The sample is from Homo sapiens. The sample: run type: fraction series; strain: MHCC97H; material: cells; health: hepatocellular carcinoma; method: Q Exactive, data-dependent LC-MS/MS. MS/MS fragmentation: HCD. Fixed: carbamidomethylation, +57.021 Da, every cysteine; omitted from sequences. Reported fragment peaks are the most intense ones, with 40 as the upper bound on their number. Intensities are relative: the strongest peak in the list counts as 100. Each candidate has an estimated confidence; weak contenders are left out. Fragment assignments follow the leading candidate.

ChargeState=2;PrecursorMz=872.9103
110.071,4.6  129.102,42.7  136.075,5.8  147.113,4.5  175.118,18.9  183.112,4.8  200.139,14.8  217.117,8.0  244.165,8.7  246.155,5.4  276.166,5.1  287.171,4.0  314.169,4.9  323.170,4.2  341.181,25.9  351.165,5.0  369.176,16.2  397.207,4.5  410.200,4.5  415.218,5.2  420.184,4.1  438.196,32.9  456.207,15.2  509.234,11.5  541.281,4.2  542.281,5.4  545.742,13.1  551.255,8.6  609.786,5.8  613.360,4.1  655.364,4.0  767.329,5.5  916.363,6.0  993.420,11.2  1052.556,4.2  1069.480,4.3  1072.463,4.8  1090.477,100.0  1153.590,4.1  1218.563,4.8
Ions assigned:
m/z 175.118: y_1
m/z 551.255: y_5
m/z 767.329: y_7
m/z 993.420: y_9
m/z 1090.477: y_10
m/z 545.742: y_10^2
m/z 1218.563: y_11
m/z 609.786: y_11^2
m/z 369.176: b_4
m/z 456.207: b_5
m/z 1072.463: y_10-18
m/z 351.165: b_4-18
m/z 438.196: b_5-18
m/z 509.234: b_6-18
m/z 341.181: a_4
m/z 200.139: int AK
m/z 287.171: int SAK
Putative peptide: (pyro)-QGSLSAKPPESEGFGDR
Chance of being right: 99%
Modified residues: cyclisation to pyroglutamate on the N-terminus
Theoretical neutral mass: 1743.8064 Da
Bond coverage: 8 of 16
Source protein: Ankyrin repeat domain-containing protein 27 (ANKRD27, Q96NW4)
Location: 364-380
Species: Homo sapiens
Order taken from the database: Q1-L4, P9-E10, S11-E12, G13-D16